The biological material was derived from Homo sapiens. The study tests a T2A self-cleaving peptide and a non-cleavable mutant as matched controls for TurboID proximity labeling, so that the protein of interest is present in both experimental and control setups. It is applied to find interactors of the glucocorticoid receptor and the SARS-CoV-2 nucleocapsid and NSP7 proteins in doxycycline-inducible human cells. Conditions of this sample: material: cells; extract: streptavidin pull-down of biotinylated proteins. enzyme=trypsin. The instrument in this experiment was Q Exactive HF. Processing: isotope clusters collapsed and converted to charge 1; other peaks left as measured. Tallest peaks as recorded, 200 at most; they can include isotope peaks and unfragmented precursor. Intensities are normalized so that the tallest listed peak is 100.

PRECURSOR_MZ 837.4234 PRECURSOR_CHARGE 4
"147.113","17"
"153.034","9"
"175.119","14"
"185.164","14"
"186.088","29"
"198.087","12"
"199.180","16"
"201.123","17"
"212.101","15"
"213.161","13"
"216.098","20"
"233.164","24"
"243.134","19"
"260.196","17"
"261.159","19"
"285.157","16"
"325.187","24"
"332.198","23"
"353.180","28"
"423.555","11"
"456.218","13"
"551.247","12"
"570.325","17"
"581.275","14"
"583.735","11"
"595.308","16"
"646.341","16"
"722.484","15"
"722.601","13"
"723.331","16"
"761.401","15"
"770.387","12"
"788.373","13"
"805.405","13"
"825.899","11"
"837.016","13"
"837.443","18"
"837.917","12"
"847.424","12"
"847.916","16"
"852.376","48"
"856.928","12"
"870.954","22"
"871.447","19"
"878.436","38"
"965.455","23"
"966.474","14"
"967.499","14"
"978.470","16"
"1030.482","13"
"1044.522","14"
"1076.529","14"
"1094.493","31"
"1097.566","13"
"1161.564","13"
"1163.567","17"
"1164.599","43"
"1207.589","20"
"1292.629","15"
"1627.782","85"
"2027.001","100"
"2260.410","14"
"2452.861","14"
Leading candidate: IVKPNGEKPDEFESGISQALLELEM(+15.99)NSDLK
Confidence: 90%
PTMs: oxidation on M25; Theoretical neutral mass: 3345.6650 Da; Intensity explained: 37%; Bonds covered: 12 of 29; Protein's organism: Homo sapiens; Residues the ladder does not order: I1-V2, K3-G15, S17-Q18, M25-D28
Assignments: y1+ 147.113 | a2+ 185.164 | b2+ 213.161 | y2+ 260.196 | b11-H2O++ 595.308 | y6+ 723.331 | y7-CH4SO+ 788.373 | b15-H2O++ 805.405 | y7+ 852.376 | b16++ 870.954 | y8+ 965.455 | b18++ 978.470 | y9+ 1094.493 | y10+ 1207.589 | b15+ 1627.782 | b19+ 2027.001